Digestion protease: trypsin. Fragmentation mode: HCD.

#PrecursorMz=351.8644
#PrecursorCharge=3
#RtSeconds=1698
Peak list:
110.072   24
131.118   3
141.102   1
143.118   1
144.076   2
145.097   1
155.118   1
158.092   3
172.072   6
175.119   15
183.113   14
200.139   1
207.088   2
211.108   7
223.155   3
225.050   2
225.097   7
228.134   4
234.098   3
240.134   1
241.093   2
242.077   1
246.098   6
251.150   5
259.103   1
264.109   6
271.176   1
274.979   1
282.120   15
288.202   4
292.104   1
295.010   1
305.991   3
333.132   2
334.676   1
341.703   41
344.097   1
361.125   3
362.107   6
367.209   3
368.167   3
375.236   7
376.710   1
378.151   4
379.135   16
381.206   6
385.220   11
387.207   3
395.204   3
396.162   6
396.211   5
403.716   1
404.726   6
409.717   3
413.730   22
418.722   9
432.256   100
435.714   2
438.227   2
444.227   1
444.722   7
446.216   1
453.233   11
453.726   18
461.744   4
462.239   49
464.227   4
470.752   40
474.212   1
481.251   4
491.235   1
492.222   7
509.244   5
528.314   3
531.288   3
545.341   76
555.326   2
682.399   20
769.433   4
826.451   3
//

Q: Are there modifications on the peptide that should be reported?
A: None to report.

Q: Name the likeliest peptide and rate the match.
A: LNGSHLGSLR
Assignment confidence: 99%

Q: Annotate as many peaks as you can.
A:
Imm-H	110.072
int NG-CO	144.076
y1-NH3	158.092
int NG	172.072
y1	175.119
a2	200.139
int SH-H2O	207.088
b2-NH3	211.108
int HL-CO	223.155
int SH	225.097
b2	228.134
int NGS-H2O	241.093
int HL	251.150
int NGS	259.103
int GSH-H2O	264.109
y2-NH3	271.176
int GSH	282.120
y2	288.202
y6(2+)	341.703
y3	375.236
y7-NH3(2+)	376.710
y7(2+)	385.220
int GSHL	395.204
int NGSH	396.162
y8-H2O(2+)	404.726
y8(2+)	413.730
y4	432.256
y9-H2O(2+)	461.744
y9-NH3(2+)	462.239
y9(2+)	470.752
a5	481.251
b5-H2O	491.235
b5-NH3	492.222
b5	509.244
y5-NH3	528.314
y5	545.341
y6	682.399
y7	769.433
y8	826.451

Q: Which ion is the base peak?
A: Assignment for m/z 432.256: y4, i.e. the last 4 residues (GSLR), charge 1+.